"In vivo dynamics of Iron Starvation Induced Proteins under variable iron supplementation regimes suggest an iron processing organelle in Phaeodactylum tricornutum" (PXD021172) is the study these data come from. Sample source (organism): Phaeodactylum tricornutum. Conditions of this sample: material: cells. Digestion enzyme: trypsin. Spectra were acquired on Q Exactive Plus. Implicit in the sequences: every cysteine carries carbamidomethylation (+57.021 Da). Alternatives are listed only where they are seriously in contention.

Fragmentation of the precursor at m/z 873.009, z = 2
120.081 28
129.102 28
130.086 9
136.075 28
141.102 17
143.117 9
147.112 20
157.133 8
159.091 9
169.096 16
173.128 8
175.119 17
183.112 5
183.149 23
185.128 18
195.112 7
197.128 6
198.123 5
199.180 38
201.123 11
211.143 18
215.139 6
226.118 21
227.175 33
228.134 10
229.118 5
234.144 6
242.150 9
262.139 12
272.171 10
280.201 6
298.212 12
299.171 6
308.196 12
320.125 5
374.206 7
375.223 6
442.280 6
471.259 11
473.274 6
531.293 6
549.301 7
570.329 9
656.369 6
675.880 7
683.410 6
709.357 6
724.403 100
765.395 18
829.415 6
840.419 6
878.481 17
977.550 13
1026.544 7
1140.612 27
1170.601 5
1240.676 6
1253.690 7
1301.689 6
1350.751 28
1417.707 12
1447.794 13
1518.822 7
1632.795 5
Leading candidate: LIAPPIYVLSTTTLDK
Est. probability: 0.99
Also possible: none found
Modifications: none | Formula: C82H137N17O24 | Explained intensity: 74% | Species: Phaeodactylum tricornutum | Neutral mass: 1744.003 Da | Residues the ladder does not order: S10-T13
Peaks accounted for:
724.403 y13++
199.180 a2
227.175 b2
1350.751 y12
136.075 immonium Y
129.102 y1-H2O
1140.612 y10
183.149 internal PI-CO
147.112 y1
185.128 internal IA
765.395 y7
211.143 internal PI
878.481 y8
141.102 internal AP-CO
169.096 internal AP
1447.794 y13
977.550 y9
298.212 b3
308.196 internal PPI
262.139 y2
201.123 internal LS
471.259 internal PPIY
130.086 y1-NH3
570.329 internal PPIYV
173.128 internal LS-CO
157.133 internal IA-CO
374.206 internal PIY
195.112 internal PP
675.880 y12++
1518.822 y14
1253.690 y11
280.201 b3-H2O
375.223 y3
683.410 internal PPIYVL
215.139 internal TL
197.128 internal TL-H2O
473.274 internal PIYV
229.118 internal LD
183.112 internal LS-H2O